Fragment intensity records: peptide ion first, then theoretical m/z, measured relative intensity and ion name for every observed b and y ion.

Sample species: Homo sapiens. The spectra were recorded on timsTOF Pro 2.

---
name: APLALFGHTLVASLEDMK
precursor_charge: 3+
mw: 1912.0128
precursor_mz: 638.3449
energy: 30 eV
x: [404.229, 466.302, 522.223, 635.307, 722.339, 724.366, 780.908, 793.376, 816.427, 872.969, 892.444, 908.499, 921.495, 1021.583, 1106.576]
ab: [873, 999, 569, 493, 607, 809, 784, 759, 683, 354, 594, 619, 544, 354, 645]
assignment: ["b8^2+", "b5", "y4", "y5", "y6", "y13^2+", "y14^2+", "y7", "y15^2+", "y16^2+", "y8", "b9", "y17^2+", "b10", "y10"]

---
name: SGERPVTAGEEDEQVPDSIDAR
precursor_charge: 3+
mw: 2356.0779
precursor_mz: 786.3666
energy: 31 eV
x: [361.183, 387.193, 430.204, 436.727, 557.262, 561.299, 614.776, 622.791, 626.326, 676.326, 679.297, 687.313, 727.373, 743.326, 773.379, 780.345, 792.860, 798.410, 815.863, 841.387, 855.432, 866.387, 872.447, 942.416, 984.474, 1000.506, 1091.990, 1113.517, 1129.548, 1228.544, 1244.575, 1357.587, 1485.645, 1584.714]
ab: [95, 467, 130, 155, 215, 136, 229, 171, 116, 123, 229, 148, 160, 321, 999, 296, 647, 166, 130, 23, 72, 116, 130, 118, 90, 169, 185, 23, 23, 116, 23, 72, 83, 23]
assignment: ["y3", "y7^2+", "b4", "y8^2+", "b11^2+", "y5", "b12^2+", "y11^2+", "b6", "y6", "b13^2+", "y12^2+", "b7", "b14^2+", "y7", "y14^2+", "b15^2+", "b8", "y15^2+", "b16^2+", "b9", "y16^2+", "y8", "b18^2+", "b10", "y9", "b21^2+", "b11", "y10", "b12", "y11", "b13", "b14", "b15"]

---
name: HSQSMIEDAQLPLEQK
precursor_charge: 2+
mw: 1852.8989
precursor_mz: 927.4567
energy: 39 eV
x: [353.157, 404.214, 571.229, 614.351, 684.313, 727.435, 813.356, 855.493, 926.531, 928.383, 999.420, 1127.479, 1240.563]
ab: [406, 556, 83, 150, 360, 376, 278, 999, 323, 158, 203, 293, 83]
assignment: ["b3", "y3", "b5", "y5", "b6", "y6", "b7", "y7", "y8", "b8", "b9", "b10", "b11"]

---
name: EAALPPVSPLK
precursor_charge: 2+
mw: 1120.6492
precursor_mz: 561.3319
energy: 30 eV
x: [272.124, 385.208, 444.282, 543.350, 640.403, 678.382, 737.456, 850.540, 921.577, 992.614]
ab: [351, 177, 32, 35, 231, 225, 999, 187, 155, 73]
assignment: ["b3", "b4", "y4", "y5", "y6", "b7", "y7", "y8", "y9", "y10"]

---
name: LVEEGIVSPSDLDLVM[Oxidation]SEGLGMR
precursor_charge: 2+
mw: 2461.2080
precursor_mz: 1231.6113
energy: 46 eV
x: [342.202, 528.266, 533.286, 641.350, 662.329, 740.419, 749.361, 827.451, 896.396, 924.504, 995.465, 1108.549, 1126.563, 1336.660, 1451.687, 1635.772]
ab: [500, 541, 183, 458, 341, 649, 674, 999, 200, 250, 233, 191, 408, 83, 366, 108]
assignment: ["b3", "b5", "y5", "b6", "y6", "b7", "y7", "b8", "y8", "b9", "y9", "y10", "b11", "y12", "y13", "y15"]

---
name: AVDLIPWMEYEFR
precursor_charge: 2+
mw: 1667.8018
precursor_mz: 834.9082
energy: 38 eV
x: [286.140, 399.224, 512.308, 609.361, 614.293, 743.336, 795.440, 874.376, 1060.456, 1157.508, 1270.593, 1494.697]
ab: [606, 709, 544, 107, 219, 219, 223, 138, 156, 999, 161, 250]
assignment: ["b3", "b4", "b5", "b6", "y4", "y5", "b7", "y6", "y7", "y8", "y9", "b12"]

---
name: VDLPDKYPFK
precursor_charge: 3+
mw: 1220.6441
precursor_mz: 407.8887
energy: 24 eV
x: [294.181, 391.234, 447.740, 504.282, 561.795, 682.392, 797.419, 831.425, 894.472]
ab: [504, 999, 981, 310, 725, 354, 97, 115, 469]
assignment: ["y2", "y3", "y7^2+", "y8^2+", "y9^2+", "y5", "y6", "b7", "y7"]

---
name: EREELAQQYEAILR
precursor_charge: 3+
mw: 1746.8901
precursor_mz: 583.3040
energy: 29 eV
x: [288.203, 401.287, 415.194, 472.324, 544.236, 574.273, 601.367, 657.320, 728.357, 764.430, 856.416, 892.489, 984.474]
ab: [569, 739, 739, 999, 260, 939, 729, 480, 859, 879, 410, 649, 430]
assignment: ["y2", "y3", "b3", "y4", "b4", "b9^2+", "y5", "b5", "b6", "y6", "b7", "y7", "b8"]

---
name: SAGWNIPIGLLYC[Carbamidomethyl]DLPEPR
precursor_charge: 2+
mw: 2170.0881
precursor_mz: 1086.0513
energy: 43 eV
x: [272.172, 402.177, 498.267, 516.220, 611.351, 629.304, 726.378, 839.441, 886.409, 1009.547, 1049.472, 1122.631, 1162.556, 1285.694, 1332.662, 1542.798, 1655.883]
ab: [579, 383, 999, 654, 330, 623, 368, 233, 150, 248, 98, 473, 173, 195, 75, 406, 83]
assignment: ["y2", "b4", "y4", "b5", "y5", "b6", "y6", "b8", "y7", "b10", "y8", "b11", "y9", "b12", "y11", "y13", "y14"]

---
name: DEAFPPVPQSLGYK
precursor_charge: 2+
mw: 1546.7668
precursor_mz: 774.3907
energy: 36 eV
x: [245.077, 316.114, 367.198, 463.182, 480.282, 560.235, 567.314, 695.372, 756.356, 792.425, 891.493, 988.546, 1085.599, 1232.667, 1303.704]
ab: [322, 364, 301, 334, 242, 313, 234, 376, 251, 234, 180, 389, 999, 88, 196]
assignment: ["b2", "b3", "y3", "b4", "y4", "b5", "y5", "y6", "b7", "y7", "y8", "y9", "y10", "y11", "y12"]